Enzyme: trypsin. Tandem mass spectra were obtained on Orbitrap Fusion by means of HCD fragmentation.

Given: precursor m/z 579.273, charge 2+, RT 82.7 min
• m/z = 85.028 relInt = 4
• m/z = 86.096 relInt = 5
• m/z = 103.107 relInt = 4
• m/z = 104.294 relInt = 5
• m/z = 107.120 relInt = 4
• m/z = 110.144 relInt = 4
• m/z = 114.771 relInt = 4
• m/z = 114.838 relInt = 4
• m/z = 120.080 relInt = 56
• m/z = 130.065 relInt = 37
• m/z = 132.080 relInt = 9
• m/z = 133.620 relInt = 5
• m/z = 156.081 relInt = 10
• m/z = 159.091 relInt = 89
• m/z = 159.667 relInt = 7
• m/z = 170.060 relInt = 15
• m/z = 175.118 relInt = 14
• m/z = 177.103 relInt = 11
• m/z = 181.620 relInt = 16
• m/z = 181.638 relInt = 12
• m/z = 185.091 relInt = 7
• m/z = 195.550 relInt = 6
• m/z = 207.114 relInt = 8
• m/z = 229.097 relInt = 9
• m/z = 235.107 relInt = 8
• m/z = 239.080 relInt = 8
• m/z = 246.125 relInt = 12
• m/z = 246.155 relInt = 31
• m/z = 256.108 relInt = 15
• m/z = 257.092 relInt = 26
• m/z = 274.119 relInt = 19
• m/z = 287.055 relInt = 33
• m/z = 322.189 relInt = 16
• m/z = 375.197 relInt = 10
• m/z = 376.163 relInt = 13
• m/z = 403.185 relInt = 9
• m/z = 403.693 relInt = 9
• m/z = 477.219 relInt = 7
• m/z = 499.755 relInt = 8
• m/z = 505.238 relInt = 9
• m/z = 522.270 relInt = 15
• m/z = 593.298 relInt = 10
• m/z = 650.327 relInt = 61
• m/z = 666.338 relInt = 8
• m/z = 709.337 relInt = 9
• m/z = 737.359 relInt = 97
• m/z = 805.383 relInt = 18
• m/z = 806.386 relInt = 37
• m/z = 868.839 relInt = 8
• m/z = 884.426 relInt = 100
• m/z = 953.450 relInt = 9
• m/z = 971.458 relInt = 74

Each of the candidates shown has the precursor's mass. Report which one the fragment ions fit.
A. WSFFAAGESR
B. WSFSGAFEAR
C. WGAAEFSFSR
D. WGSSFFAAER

B, namely WSFSGAFEAR. b and y ions matched: 5 for A, 10 for B, 2 for C and 4 for D.

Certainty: firm, 99%
Peak labels: 884.426: y8, 737.359: y7, 159.091: imm(W), 971.458: y9, 650.327: y6, 120.080: imm(F), 246.155: y2, 274.119: b2, 522.270: y4, 256.108: b2-H2O, 175.118: y1, 246.125: a2, 375.197: y3, 593.298: y5, 953.450: y9-H2O, 505.238: y4-NH3, 235.107: internal SF, 207.114: internal SF-CO, 477.219: y9-H2O++